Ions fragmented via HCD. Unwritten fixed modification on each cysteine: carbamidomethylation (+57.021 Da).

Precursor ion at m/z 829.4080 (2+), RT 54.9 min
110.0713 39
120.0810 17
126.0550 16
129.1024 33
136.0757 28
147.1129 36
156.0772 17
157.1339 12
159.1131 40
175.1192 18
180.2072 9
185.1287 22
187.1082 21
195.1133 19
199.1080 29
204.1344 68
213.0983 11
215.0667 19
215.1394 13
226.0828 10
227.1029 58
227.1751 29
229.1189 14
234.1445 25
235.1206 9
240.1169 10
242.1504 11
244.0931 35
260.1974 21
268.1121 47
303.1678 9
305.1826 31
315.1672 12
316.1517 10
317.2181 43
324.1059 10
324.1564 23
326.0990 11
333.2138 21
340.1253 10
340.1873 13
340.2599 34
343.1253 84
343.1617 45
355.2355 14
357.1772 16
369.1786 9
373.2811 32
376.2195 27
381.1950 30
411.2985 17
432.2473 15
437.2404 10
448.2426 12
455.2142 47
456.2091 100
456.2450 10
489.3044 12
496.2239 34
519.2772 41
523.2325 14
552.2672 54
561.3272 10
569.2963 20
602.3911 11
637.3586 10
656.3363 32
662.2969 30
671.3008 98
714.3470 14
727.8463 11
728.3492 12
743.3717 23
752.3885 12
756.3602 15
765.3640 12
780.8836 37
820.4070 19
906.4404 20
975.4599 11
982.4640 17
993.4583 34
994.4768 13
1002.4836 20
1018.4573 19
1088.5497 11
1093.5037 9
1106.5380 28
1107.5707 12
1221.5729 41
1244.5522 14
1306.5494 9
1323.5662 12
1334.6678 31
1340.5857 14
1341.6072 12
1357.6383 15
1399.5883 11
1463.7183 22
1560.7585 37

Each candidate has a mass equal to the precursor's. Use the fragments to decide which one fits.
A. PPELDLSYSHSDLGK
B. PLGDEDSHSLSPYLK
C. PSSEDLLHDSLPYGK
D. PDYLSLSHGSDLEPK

PPELDLSYSHSDLGK, listed as A.

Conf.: near certain
Interpreted peaks: immonium H (110.07); y1-H2O (129.10); immonium Y (136.08); y1 (147.11); y2-NH3 (187.11); b2 (195.11); int. PE-CO (199.11); y2 (204.13); int. PE (227.10); int. LD (229.12); int. DLS (316.15); y3 (317.22); b3 (324.16); int. HSD (340.13); int. PEL (340.19); y4 (432.25); b4 (437.24); int. PELD (455.21); y5 (519.28); b5 (552.27); y6 (656.34); b12-H2O^2 (662.30); b12^2 (671.30); b13^2 (727.85); b13^2 M+1 (728.35); y7 (743.37); b7 (752.39); b14^2 (756.36); y14^2 (780.88); parent-H2O^2 (820.41); y8 (906.44); y9-H2O (975.46); y9 (993.46); b9 (1002.48); y10-H2O (1088.55); y10 (1106.54); y11 (1221.57); b12-H2O (1323.57); y12 (1334.67); b12 (1341.61); y13 (1463.72); y14 (1560.76)